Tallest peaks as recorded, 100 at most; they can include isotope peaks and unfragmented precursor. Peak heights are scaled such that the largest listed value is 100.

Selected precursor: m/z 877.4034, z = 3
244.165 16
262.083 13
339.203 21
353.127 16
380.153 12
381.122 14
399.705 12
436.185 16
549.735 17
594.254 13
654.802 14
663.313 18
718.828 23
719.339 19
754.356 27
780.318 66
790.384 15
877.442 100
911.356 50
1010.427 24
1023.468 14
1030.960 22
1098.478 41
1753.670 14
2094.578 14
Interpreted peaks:
262.083,TC(cam) internal
339.203,PLQ internal
353.127,a2+
381.122,b2+
436.185,y3+
549.735,b9++
594.254,y5+
654.802,b11++
718.828,b12++
754.356,b13++
780.318,y7+
911.356,y8+
1010.427,y9+
1098.478,b9+
Sequence: (cam)-C(cam)YPHPGSELPLQALVMGEGTC(cam)EK
P(correct): 25%
Not ruled out: C(cam)YPH(cam)PGSELPLQALVMGEGTC(cam)EK (10%)
Precursor neutral mass: 2629.188 Da

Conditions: Species sampled: Homo sapiens. Sample details: material: cerebrospinal fluid. The peptides result from digestion with trypsin. Analysis was carried out on Q Exactive. Peaks come from MaxQuant's processed lists, in which most multiply charged fragments are given as 1+.